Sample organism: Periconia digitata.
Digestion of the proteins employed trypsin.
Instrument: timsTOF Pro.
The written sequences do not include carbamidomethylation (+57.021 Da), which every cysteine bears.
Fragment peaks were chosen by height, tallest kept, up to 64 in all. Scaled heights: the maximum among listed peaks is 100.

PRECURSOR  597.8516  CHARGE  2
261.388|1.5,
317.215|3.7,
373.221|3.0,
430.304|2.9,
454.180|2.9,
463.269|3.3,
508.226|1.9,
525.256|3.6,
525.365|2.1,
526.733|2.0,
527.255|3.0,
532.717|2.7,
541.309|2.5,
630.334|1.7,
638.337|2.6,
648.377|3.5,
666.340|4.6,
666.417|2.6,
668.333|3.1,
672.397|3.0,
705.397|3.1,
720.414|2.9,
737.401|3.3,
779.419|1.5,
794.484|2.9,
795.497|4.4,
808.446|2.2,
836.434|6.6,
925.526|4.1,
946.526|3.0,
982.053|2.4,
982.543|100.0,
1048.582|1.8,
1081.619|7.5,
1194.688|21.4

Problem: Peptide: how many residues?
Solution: 12 amino acid residues.

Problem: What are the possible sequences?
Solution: IVGMGAHVLGIK (prob. 99%)

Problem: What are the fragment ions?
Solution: 317.215 (y3), 430.304 (y4), 463.269 (y9++), 541.309 (y11++), 638.337 (a7), 666.340 (b7), 666.417 (y6), 794.484 (y8), 925.526 (y9), 982.543 (y10), 1048.582 (b11), 1081.619 (y11)

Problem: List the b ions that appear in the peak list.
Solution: b7 and b11.

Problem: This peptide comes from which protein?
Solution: Pyruvate carboxylase (PDIGIT_LOCUS14674, A0A9W4UVI6), residues 751 to 762.

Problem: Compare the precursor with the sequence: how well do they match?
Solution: The error is -5.7 ppm relative to the theoretical m/z of 597.8550.